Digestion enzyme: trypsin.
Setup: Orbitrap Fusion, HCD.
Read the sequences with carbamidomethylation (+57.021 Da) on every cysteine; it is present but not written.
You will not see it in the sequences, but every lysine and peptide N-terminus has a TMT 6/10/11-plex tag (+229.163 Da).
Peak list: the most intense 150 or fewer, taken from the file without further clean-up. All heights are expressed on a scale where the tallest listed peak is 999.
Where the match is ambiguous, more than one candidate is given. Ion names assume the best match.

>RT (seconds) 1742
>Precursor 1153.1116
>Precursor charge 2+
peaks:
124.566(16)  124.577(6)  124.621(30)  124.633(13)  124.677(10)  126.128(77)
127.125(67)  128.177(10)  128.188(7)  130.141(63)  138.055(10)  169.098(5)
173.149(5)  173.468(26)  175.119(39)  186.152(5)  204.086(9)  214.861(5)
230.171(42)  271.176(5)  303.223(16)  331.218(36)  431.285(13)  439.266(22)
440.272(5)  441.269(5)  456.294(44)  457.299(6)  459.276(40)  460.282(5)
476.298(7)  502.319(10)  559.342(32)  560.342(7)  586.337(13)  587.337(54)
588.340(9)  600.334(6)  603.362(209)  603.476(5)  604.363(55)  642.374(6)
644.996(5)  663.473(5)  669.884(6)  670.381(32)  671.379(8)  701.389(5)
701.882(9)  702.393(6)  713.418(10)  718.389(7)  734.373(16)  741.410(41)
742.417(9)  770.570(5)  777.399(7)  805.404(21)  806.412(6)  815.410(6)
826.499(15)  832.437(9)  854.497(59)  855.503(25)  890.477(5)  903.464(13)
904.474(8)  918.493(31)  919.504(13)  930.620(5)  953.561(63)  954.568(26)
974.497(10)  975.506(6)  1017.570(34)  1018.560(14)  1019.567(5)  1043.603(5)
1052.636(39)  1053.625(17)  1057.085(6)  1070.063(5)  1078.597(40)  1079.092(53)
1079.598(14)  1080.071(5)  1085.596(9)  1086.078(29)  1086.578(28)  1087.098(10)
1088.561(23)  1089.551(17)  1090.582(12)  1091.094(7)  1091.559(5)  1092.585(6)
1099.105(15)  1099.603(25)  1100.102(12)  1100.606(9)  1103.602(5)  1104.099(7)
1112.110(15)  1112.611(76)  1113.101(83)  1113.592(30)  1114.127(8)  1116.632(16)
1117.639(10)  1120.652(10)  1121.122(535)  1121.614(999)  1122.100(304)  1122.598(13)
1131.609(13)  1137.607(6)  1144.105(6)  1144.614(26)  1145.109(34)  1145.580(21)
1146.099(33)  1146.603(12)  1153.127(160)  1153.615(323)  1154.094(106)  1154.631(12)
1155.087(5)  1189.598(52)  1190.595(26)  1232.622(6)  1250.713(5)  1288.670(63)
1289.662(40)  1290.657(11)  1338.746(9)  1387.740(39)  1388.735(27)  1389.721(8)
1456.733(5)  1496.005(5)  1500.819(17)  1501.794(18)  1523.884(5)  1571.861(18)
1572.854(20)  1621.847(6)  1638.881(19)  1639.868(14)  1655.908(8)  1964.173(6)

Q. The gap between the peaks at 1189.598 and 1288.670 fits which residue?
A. Observed difference: 99.072. Matching residue: valine (V). Residue mass: 99.068.

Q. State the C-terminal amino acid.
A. It is arginine (R).

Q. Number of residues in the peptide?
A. Its length is 19 residues.

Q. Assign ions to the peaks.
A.
- reporter, 126.128
- reporter, 127.125
- reporter, 130.141
- y1, 175.119
- intact tag, 230.171
- y2-17, 271.176
- a1, 303.223
- b1, 331.218
- a2, 431.285
- y4-17, 439.266
- y4-17+i, 440.272
- b2-18, 441.269
- y4, 456.294
- y4+i, 457.299
- b2, 459.276
- b2+i, 460.282
- a3, 559.342
- a3+i, 560.342
- y5-17, 586.337
- b3, 587.337
- b3+i, 588.340
- y5, 603.362
- y5+i, 604.363
- y6, 718.389
- b4, 734.373
- b5-64, 741.410
- b5-64+i, 742.417
- b5, 805.404
- b5+i, 806.412
- y7-17, 815.410
- y7, 832.437
- b6-64, 854.497
- b6-64+i, 855.503
- y8, 903.464
- y8+i, 904.474
- b6, 918.493
- b6+i, 919.504
- b7-64, 953.561
- b7-64+i, 954.568
- y9, 974.497
- y9+i, 975.506
- b7, 1017.570
- b8-64, 1052.636
- y10, 1088.561
- b8-17, 1099.603
- b8-17+i, 1100.606
- b8, 1116.632
- b8+i, 1117.639
- p-64^2, 1121.122
- p-18^2, 1144.105
- p-17^2, 1144.614
- p-17^2+i, 1145.109
- y11, 1189.598
- y11+i, 1190.595
- y12, 1288.670
- y12+i, 1289.662
- y12+2i, 1290.657
- y13, 1387.740
- y13+i, 1388.735
- y14, 1500.819
- y15, 1571.861
- y15+i, 1572.854

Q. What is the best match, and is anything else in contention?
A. {"TQQM[+15.9949]ALVVTNAANDFPALR": "firm, 99%"}

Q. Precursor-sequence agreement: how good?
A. Calculated m/z 1153.1122 implies an error of -0.5 ppm.